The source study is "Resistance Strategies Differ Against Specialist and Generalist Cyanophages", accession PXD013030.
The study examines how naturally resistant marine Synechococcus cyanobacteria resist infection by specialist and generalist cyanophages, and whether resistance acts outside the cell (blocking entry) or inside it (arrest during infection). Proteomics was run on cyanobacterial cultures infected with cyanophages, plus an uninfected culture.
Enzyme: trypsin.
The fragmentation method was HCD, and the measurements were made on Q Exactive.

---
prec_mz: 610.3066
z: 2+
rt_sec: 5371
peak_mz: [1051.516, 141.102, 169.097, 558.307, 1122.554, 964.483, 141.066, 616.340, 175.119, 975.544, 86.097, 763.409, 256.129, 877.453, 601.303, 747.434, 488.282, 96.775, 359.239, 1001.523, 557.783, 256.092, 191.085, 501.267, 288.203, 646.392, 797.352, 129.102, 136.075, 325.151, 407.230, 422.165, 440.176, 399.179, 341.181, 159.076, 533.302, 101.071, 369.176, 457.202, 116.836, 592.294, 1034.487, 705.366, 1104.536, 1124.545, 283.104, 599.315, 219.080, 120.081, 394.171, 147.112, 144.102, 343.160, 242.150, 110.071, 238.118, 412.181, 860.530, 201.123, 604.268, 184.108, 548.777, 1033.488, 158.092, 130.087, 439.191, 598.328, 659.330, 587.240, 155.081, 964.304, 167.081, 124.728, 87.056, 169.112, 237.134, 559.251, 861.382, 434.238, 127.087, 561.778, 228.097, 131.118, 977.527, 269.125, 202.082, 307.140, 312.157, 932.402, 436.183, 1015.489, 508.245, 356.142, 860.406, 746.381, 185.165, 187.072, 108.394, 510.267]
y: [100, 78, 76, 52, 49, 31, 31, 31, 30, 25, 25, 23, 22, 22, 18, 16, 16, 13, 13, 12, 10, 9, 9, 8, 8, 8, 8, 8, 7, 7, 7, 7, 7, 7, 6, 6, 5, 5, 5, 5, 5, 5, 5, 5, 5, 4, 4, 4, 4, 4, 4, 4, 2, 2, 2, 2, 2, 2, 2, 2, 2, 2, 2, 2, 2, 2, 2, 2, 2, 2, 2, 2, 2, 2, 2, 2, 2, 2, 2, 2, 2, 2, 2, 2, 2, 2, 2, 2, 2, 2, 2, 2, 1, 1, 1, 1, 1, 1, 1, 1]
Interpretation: PASSNFQEAIR (confident, 99%)
Mods: none; Monoisotopic mass: 1218.5993 Da; Share of listed intensity explained: 67%; Cleavages seen: 10 of 10; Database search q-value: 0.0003
Matched peaks: 175.119 is y1+; 288.203 is y2+; 359.239 is y3+; 488.282 is y4+; 616.340 is y5+; 763.409 is y6+; 877.453 is y7+; 964.483 is y8+; 1051.516 is y9+; 1122.554 is y10+; 561.778 is y10++; 169.097 is b2+; 256.129 is b3+; 343.160 is b4+; 457.202 is b5+; 604.268 is b6+; 932.402 is b9+; 158.092 is y1-NH3+; 598.328 is y5-H2O+; 599.315 is y5-NH3+; 746.381 is y6-NH3+; 1034.487 is y9-NH3+; 1104.536 is y10-H2O+; 238.118 is b3-H2O+; 325.151 is b4-H2O+; 439.191 is b5-H2O+; 440.176 is b5-NH3+; 587.240 is b6-NH3+; 141.102 is a2+; 601.303 is prec-H2O++; 141.066 is internal AS-H2O; 159.076 is internal AS; 202.082 is internal SN; 436.183 is internal SSNF; 86.097 is immonium L/I; 87.056 is immonium N; 101.071 is immonium Q; 120.081 is immonium F